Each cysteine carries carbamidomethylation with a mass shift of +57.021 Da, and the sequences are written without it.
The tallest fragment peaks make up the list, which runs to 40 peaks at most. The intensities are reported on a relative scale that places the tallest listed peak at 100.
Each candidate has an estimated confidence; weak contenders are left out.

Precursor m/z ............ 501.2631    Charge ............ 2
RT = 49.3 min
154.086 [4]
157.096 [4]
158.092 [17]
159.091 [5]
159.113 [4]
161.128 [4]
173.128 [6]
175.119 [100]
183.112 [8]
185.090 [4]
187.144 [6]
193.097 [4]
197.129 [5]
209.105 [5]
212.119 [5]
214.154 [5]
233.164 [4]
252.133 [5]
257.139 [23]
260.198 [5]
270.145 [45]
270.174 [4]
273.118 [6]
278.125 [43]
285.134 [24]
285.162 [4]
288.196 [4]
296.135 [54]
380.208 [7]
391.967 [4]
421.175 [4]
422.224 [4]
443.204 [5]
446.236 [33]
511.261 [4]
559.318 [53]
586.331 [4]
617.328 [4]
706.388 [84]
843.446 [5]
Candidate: SAHFLGVDR, very strong
PTMs: none | Chemical formula: C44H68N14O13 | Monoisotopic mass: 1000.5090 Da | Mass error: +2.6 ppm | Matched intensity: 74% | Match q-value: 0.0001 | From protein: rRNA methyltransferase 1, mitochondrial (Mrm1, Q99J25) | Protein positions: 163-171 | Organism: Mus musculus | Precursor neutral mass: 1000.512 Da | Residues whose order the peaks leave open: S1-A2, G6-D8
Peak identities:
GV internal 157.096
y(1)-NH3 158.092
y(1) 175.119
AH internal 209.105
HF-CO internal 257.139
y(2)-NH3 273.118
b(3)-H2O 278.125
HF internal 285.134
b(3) 296.135
y(7)++ 422.224
b(4) 443.204
y(4) 446.236
y(5) 559.318
y(6) 706.388
y(7) 843.446

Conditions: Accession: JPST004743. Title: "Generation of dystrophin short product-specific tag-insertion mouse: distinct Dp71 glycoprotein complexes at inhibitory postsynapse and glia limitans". The sample was obtained from Mus musculus. Proteins were digested with trypsin. The peptide ions were fragmented by HCD; the mass spectrometer was Q Exactive.